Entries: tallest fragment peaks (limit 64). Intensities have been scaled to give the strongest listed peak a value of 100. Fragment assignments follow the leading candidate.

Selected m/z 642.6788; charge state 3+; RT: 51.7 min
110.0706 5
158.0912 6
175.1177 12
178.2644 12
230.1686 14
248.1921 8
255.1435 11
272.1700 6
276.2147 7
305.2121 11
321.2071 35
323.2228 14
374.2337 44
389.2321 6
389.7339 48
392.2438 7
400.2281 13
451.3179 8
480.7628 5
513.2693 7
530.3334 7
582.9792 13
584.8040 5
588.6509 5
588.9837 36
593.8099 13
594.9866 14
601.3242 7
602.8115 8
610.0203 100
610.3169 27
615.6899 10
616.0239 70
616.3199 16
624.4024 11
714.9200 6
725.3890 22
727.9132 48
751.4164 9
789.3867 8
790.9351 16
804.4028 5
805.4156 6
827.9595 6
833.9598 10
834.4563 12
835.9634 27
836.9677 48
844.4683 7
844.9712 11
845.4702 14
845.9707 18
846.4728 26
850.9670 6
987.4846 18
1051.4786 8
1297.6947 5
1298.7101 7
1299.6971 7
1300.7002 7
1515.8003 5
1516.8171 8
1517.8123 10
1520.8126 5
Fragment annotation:
158.0912,y1-NH3
175.1177,y1
255.1435,y2-NH3
272.1700,y2
305.2121,whole tag
400.2281,y3
601.3242,b5++
610.0203,precursor-H3PO4+++
714.9200,b8-H3PO4++
725.3890,y6
727.9132,y10++
What it could be:
* [TMTpro]-S[Phospho]PAK[TMTpro]EPVEQPR - 0.98
Molecular formula: C69[13C]14H139N18[15N]4O27P; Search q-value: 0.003; Neutral mass: 1925.015 Da; Order not fixed by the main ion series: P2-E5, P6-E8

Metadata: Experimental condition: fraction: 6. Proteolytic enzyme: trypsin. Fragmentation mode: HCD.